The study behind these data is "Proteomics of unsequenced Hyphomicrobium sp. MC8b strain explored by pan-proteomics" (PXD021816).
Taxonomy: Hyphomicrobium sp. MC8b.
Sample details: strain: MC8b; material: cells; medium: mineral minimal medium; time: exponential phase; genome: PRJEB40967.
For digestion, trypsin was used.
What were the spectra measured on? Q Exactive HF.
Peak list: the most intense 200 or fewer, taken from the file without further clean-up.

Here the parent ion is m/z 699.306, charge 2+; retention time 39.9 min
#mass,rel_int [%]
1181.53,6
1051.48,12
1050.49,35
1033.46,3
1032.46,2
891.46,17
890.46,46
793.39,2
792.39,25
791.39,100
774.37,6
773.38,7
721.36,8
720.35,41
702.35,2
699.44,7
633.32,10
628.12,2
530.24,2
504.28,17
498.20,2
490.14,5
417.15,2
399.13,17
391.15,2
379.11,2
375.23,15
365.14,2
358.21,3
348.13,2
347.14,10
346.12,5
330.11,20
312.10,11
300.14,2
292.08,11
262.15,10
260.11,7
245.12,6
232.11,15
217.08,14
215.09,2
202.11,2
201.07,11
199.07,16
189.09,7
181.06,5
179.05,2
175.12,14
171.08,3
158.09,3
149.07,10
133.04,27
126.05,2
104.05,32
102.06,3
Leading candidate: ESMC(+57.02)VASEELSR [very high]
Calculated mass: 1396.5963 Da; Share of listed intensity explained: 84%; Backbone bonds with an ion: 10 of 11; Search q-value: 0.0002; Residues whose order the peaks leave open: E1-S2
Fragment ions: 102.06 is a1 | 104.05 is immonium M | 133.04 is immonium C(cam) | 158.09 is y1-NH3 | 175.12 is y1 | 189.09 is a2 | 199.07 is b2-H2O | 217.08 is b2 | 232.11 is internal-C(+57.02)V-CO | 245.12 is y2-NH3 | 260.11 is internal-C(+57.02)V | 262.15 is y2 | 292.08 is internal-MC(+57.02) | 330.11 is b3-H2O | 346.12 is internal-SEE | 358.21 is y3-NH3 | 375.23 is y3 | 379.11 is internal-SMC(+57.02) | 391.15 is internal-MC(+57.02)V | 490.14 is b4-H2O | 504.28 is y4 | 633.32 is y5 | 720.35 is y6 | 721.36 is y6 iso1 | 773.38 is y7-H2O | 791.39 is y7 | 792.39 is y7 iso1 | 793.39 is y7 iso2 | 890.46 is y8 | 891.46 is y8 iso1 | 1033.46 is y9-NH3 | 1050.49 is y9 | 1051.48 is y9 iso1 | 1181.53 is y10